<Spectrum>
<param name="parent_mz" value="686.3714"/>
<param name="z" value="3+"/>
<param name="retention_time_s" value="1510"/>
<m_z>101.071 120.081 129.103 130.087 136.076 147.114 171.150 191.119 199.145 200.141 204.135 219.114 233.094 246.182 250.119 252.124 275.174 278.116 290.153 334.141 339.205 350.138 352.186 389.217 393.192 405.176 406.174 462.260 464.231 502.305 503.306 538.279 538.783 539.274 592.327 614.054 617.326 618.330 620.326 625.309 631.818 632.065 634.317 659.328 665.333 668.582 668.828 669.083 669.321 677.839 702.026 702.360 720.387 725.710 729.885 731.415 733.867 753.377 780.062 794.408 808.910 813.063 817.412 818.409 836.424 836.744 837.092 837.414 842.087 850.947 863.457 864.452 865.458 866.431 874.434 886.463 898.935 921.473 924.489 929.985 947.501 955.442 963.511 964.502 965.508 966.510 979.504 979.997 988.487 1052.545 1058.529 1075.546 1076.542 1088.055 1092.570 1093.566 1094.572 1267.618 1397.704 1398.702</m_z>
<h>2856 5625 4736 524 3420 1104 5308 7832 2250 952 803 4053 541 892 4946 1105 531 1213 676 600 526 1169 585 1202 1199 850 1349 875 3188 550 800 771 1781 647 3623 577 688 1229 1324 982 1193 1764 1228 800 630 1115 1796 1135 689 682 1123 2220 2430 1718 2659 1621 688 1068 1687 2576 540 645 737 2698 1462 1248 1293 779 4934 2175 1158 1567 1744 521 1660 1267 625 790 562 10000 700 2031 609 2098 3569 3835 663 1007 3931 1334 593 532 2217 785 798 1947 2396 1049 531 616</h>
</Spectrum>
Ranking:
* VVSALEGELQRQGLDSEVK: 98%
Modified residues: none
Molecular formula: C87H149N25O32
Theoretical neutral mass: 2056.0800 Da
Share of listed intensity explained: 23%
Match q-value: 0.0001
Protein's organism: Acididesulfobacillus acetoxydans
Order not shown by the fragments: G7-D15, S16-E17
Peaks accounted for: y17^2 929.985, a2 171.150, y1-H2O 129.103, immonium Q 101.071, y13^2 729.885, y14^2 794.408, b2 199.145, y15^2 850.947, y17^3 620.326, y16^2 886.463, y1 147.114, y2 246.182, y4 462.260, y17-NH3^2 921.473, b4-H2O 339.205, y1-NH3 130.087

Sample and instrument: The sample was sourced from Acididesulfobacillus acetoxydans. Experimental condition: strain: DSM 29876; material: cells; medium: anoxic basal medium with glycerol and yeast extract; time: mid-exponential phase; treatment: sulfate as electron acceptor (20 mM sulfate). Protease used: trypsin. Mass spectrometer: Orbitrap Exploris 480. Fragmentation method: HCD.